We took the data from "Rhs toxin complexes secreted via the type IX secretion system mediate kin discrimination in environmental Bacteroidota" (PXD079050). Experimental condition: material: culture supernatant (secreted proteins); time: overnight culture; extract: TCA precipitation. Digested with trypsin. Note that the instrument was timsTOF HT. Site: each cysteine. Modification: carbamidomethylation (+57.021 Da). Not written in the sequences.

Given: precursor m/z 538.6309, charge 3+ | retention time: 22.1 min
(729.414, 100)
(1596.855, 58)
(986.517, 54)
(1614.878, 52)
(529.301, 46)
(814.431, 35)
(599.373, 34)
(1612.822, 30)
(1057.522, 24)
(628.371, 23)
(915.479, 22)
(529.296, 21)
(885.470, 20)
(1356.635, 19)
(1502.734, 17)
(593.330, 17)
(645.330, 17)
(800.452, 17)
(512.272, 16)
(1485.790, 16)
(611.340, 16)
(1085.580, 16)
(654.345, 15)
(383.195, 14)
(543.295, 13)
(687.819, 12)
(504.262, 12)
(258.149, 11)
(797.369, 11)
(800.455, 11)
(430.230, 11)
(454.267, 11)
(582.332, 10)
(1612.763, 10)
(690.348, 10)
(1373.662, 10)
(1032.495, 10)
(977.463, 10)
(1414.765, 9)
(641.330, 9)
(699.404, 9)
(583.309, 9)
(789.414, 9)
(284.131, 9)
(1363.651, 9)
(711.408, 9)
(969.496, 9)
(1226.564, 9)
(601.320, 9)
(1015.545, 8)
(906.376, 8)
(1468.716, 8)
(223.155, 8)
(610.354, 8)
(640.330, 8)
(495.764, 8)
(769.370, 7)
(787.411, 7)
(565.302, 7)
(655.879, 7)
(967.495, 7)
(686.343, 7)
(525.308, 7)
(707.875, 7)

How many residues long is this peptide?
15 amino acid residues.

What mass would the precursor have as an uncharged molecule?
1612.871 Da, from (m/z − 1.00728) × 3.

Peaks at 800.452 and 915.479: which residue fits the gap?
A difference of 115.027 is observed; it matches aspartate (D), residue mass 115.027.

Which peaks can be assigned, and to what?
729.41 = y(6), 986.52 = y(9), 814.43 = b(8), 628.37 = b(6), 915.48 = y(8), 529.30 = b(5), 885.47 = b(9), 800.45 = y(7), 512.27 = b(5)-NH3, 1485.79 = y(14), 611.34 = b(6)-NH3, 1085.58 = y(10), 543.30 = y(10) 2+, 504.26 = y(4), 430.23 = b(4), 454.27 = int PKVE, 699.40 = b(7), 583.31 = int PKVEE, 711.41 = y(6)-H2O, 969.50 = y(9)-NH3, 610.35 = b(6)-H2O, 707.88 = y(13) 2+

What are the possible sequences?
  KAETVVADAPKVEEK - very high, 99%